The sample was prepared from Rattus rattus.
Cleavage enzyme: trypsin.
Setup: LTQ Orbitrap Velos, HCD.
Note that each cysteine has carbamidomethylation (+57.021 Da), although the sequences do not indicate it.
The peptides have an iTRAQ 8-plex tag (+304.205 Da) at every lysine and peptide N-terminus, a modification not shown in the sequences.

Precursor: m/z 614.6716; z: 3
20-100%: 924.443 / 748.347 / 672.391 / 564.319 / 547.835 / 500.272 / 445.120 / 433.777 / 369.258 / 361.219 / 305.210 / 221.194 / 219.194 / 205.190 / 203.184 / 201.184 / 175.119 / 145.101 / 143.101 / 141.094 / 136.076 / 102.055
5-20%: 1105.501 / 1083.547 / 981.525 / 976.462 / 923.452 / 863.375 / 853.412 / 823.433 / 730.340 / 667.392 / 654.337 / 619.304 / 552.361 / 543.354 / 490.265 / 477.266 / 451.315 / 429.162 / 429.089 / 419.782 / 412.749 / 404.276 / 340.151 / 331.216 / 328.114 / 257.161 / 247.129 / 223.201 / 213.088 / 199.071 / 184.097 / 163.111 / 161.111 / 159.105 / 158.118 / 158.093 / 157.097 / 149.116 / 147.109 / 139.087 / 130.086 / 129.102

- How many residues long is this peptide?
  Its length is 10 residues.

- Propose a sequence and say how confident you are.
  KELDEEESVR, secure

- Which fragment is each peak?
  imm. E	102.06
y1-NH3	158.09
y1	175.12
y2-NH3	257.16
cleaved tag	305.21
y3	361.22
b1^2+	369.26
b2^2+	433.78
y4	490.27
b4^2+	547.84
y5	619.30
y6-H2O	730.34
y6	748.35
y7	863.38
y8	976.46
y9	1105.50

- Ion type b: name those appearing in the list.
  b1, b2 and b4.

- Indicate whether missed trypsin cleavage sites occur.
  After K1; 1 in total.

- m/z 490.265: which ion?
  m/z 490.265: y4, the last 4 residues (ESVR), charge 1+.